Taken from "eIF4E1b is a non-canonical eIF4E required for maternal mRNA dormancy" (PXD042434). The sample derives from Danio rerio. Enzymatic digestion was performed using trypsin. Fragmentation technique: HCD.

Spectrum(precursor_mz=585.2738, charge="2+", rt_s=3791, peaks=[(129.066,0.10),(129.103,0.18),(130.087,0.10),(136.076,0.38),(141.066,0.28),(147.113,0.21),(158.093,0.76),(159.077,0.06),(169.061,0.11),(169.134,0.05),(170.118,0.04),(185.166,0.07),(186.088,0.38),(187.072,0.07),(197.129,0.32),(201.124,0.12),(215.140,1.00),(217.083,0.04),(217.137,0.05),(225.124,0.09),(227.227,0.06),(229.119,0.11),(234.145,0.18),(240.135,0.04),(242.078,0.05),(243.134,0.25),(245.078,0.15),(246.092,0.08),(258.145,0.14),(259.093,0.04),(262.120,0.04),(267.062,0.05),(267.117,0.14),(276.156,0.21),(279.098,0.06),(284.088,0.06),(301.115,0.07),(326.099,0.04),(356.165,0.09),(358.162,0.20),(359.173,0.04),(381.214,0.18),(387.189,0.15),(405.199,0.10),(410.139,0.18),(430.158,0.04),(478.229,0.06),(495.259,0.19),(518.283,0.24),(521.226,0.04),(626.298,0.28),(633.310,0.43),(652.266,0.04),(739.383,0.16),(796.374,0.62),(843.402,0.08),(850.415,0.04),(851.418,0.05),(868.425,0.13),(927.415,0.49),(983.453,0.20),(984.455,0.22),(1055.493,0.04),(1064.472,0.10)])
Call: EIMYDLEEK [secure, 99%]
Mods: none
Bond coverage: 7 of 8
Taxon: Danio rerio
Precursor neutral mass: 1168.533 Da
Fragment annotation: y1-18 = 129.103; y1-17 = 130.087; Imm-Y = 136.076; y1 = 147.113; int. DL-28 = 201.124; a2 = 215.140; b2-18 = 225.124; int. DL = 229.119; b2 = 243.134; y2-18 = 258.145; int. EE = 259.093; y2 = 276.156; int. YD = 279.098; b3-18 = 356.165; int. DLE = 358.162; y3-18 = 387.189; y3 = 405.199; int. MYD = 410.139; y4 = 518.283; int. YDLE = 521.226; y5 = 633.310; b5 = 652.266; y6 = 796.374; y7 = 927.415
Another precursor seems to contribute: NADELMNFSK [z=2] - b2 = 186.088; y2 = 234.145; b3 = 301.115; y3 = 381.214; b4 = 430.158; y4 = 495.259; y5 = 626.298; y6 = 739.383; y7 = 868.425; y8 = 983.453